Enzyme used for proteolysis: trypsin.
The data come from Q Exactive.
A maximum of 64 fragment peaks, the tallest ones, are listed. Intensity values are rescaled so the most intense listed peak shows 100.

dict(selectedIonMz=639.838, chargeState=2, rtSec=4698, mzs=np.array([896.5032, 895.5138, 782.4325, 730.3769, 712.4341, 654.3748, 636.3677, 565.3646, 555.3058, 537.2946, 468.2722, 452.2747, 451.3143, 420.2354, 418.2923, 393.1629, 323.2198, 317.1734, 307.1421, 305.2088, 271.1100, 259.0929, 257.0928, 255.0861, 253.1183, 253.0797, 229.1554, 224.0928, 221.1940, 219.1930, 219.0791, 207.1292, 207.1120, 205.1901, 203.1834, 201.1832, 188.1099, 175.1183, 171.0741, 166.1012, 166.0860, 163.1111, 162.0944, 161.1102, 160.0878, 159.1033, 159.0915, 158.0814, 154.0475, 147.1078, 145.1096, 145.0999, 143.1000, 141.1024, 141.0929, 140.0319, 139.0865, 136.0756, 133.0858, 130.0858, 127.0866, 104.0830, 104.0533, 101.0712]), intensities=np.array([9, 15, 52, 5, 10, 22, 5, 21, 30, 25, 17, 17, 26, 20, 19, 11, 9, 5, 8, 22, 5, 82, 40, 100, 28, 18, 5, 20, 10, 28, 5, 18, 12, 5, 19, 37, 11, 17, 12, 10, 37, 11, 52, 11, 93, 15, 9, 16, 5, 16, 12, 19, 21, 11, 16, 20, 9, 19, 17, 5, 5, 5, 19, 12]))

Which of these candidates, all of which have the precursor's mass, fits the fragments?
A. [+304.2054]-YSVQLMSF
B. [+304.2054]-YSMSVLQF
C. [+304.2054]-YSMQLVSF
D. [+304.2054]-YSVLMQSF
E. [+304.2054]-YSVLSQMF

Select A ([+304.2054]-YSVQLMSF). Looking at matched b and y ions, we get 7 for A, 3 for B, 4 for C, 5 for D and 4 for E.

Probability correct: 99%
Peak annotations: imm(Q) = 101.0712 | imm(M) = 104.0533 | imm(Y) = 136.0756 | y1 = 166.0860 | y2 = 253.1183 | b1 = 468.2722 | b2-H2O = 537.2946 | b2 = 555.3058 | b3-H2O = 636.3677 | b3 = 654.3748 | b4 = 782.4325 | b5 = 895.5138